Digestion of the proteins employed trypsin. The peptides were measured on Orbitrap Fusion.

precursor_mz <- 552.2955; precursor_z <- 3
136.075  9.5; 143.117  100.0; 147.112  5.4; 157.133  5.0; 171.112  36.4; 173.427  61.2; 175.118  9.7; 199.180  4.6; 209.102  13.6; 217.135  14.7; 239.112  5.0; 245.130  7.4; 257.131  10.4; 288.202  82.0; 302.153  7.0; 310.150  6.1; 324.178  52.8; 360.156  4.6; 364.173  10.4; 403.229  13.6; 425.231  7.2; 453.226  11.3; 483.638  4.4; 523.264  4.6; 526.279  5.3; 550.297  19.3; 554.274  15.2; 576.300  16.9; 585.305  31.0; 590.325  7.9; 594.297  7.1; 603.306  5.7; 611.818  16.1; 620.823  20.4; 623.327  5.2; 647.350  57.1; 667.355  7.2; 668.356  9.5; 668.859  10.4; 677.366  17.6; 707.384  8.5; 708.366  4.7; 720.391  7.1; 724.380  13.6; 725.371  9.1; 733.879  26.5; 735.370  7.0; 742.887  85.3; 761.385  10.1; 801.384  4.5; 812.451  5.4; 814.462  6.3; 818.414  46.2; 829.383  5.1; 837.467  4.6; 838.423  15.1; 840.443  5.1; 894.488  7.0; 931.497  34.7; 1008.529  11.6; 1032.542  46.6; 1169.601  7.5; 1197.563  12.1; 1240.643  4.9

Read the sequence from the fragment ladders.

The uncharged mass of the precursor at m/z 552.2955 (3+) is 1653.865 Da.

y series (read from the C-terminus; start 19.018, water plus a proton):
y1 175.118: +156.100 = R
y2 288.202: +113.084 = L/I
y3 403.229: +115.027 = D
y4 550.297: +147.068 = F
y5 647.350: +97.053 = P
y6 761.385: +114.035 = N
y7 818.414: +57.029 = G
y8 931.497: +113.083 = L/I
y9 1032.542: +101.045 = T
y10 1169.601: +137.059 = H
y11 1240.643: +71.042 = A
Step from the last y ion to MH+: 414.23 = a stretch of undetermined residues

The b-ion series, read from the N-terminus, with a start of 1.007 (one proton):
b2 171.112: +170.105 = a gap that fits A + V, or G + L/I (order open)
b3 302.153: +131.041 = M
b? 623.327: +321.174 = a stretch of undetermined residues
b? 724.380: +101.053 = T
b? 837.467: +113.087 = L/I
b? 894.488: +57.021 = G
b? 1008.529: +114.041 = N

Across the two ladders, b 302.153 to the complement of y 1240.643: 113.08 = L/I

Result: [gap 170.105]MLAHTLGNPFDLR, incomplete where a mass is shown. L is written for L/I.

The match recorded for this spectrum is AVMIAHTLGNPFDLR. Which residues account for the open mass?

AV accounts for the 170.105 gap (calc. 170.106).
Whole peptide: calculated 1653.866 Da, measured 1653.865.

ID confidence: high
Assignments:
y1: 175.118
y2: 288.202
y3: 403.229
y4: 550.297
y5: 647.350
y5^2: 324.178
y6: 761.385
y7: 818.414
y8: 931.497
y9: 1032.542
y10: 1169.601
y10^2: 585.305
y11: 1240.643
y11^2: 620.823
y12^2: 677.366
y13^2: 742.887
b2: 171.112
b3: 302.153
b6: 623.327
b7: 724.380
b8: 837.467
b9: 894.488
b10: 1008.529
y7-NH3: 801.384
y10-H2O^2: 576.300
y11-H2O^2: 611.818
y12-H2O^2: 668.356
y12-NH3^2: 668.859
y13-H2O^2: 733.879
a2: 143.117
int. AH: 209.102
int. MI-CO: 217.135
int. HT: 239.112
int. MI: 245.130
int. AHT: 310.150
int. PFD: 360.156
int. MIAH: 453.226